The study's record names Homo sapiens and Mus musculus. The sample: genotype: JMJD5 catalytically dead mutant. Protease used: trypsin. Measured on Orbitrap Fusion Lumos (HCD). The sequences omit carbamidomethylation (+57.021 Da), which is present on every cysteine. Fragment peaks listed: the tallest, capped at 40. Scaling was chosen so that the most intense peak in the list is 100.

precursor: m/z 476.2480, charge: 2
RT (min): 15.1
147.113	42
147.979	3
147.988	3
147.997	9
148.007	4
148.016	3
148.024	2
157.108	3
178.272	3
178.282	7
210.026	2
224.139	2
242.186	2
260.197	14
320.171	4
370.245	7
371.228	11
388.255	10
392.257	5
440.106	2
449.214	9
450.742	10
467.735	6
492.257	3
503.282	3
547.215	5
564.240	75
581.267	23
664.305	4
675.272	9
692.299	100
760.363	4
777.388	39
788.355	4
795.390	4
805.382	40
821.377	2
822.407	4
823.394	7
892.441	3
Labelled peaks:
ion	m/z
y1 +K	147.113
y2 +L	260.197
y3 +Q	388.255
y4 +D	503.282
y6 +YE	795.390
b2 +RY	320.171
b3 +E	449.214
b4 +D	564.240
b5 +Q	692.299
b6 +L	805.382
y2-H2O	242.186
y3-H2O	370.245
y3-NH3	371.228
b4-NH3	547.215
b5-NH3	675.272
b6-NH3	788.355
a5	664.305
a6	777.388
precursor-NH3++	467.735
Top candidate: RYEDQLK [99%]
Molecular formula: C41H66N12O14
Error: -0.7 ppm
Explained intensity: 79%
Cleavages seen: 6 of 6
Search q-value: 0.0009
Measured neutral mass: 950.481 Da
Order not fixed by the main ion series: none